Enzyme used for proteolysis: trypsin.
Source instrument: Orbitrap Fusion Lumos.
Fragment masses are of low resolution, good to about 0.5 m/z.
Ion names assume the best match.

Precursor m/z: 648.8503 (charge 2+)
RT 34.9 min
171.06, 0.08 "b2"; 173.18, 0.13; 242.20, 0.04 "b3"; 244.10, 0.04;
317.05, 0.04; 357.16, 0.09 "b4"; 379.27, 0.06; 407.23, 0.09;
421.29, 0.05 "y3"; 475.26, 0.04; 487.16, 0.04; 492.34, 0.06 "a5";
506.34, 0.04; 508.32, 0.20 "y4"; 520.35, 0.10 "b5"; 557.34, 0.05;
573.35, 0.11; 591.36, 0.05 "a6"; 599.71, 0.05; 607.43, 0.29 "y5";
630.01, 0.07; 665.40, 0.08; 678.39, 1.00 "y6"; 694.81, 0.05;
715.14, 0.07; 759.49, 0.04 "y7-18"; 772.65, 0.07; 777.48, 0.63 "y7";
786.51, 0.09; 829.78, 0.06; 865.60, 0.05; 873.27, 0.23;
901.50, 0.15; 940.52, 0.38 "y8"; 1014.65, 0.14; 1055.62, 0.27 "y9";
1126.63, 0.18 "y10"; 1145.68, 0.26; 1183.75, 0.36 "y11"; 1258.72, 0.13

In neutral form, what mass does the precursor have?
1295.686 Da, obtained as 2 × (m/z − 1.00728).

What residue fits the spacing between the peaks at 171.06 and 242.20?
Taking the difference yields 71.14, in agreement with alanine (A), residue mass 71.04.

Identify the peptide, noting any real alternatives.
* LGADYVAVSFVR (confidence 99%)

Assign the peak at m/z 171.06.
The identity of the m/z 171.06 peak is b2: the first 2 residues (LG), charge 1+.

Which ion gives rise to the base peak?
The ion at m/z 678.39 is y6, corresponding to the last 6 residues (AVSFVR), charge 1+.

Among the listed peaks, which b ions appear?
b2, b3, b4 and b5.

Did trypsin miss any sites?
No.